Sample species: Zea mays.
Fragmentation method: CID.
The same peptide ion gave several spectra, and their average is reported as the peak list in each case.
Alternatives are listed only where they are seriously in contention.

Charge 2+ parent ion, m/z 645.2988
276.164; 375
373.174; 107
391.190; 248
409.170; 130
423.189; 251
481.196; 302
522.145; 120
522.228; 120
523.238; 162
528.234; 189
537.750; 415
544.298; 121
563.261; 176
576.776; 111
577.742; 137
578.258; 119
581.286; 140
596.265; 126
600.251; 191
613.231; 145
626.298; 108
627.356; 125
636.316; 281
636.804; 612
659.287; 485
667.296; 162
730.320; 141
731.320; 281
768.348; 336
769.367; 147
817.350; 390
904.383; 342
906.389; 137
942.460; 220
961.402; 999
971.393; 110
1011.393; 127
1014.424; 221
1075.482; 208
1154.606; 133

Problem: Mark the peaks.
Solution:
276.164: y2+
391.190: y3+
522.228: y4+
659.287: y5+
730.320: y6+
817.350: y7+
904.383: y8+
961.402: y9+
481.196: y9++
537.750: y10++
768.348: b8+
1014.424: b10+
373.174: y3-H2O+

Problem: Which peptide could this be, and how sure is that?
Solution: {"TNLGSSAHMDTR": "99%"}

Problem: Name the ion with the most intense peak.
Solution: The peak at m/z 961.402 is assigned to y9+, which represents the last 9 residues (GSSAHMDTR), charge 1+.

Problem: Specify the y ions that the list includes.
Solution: y2, y3, y4, y5, y6, y7, y8, y9 and y10.

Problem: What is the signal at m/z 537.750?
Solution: The peak at m/z 537.750 is the ion y10++, which here means the last 10 residues (LGSSAHMDTR), charge 2+.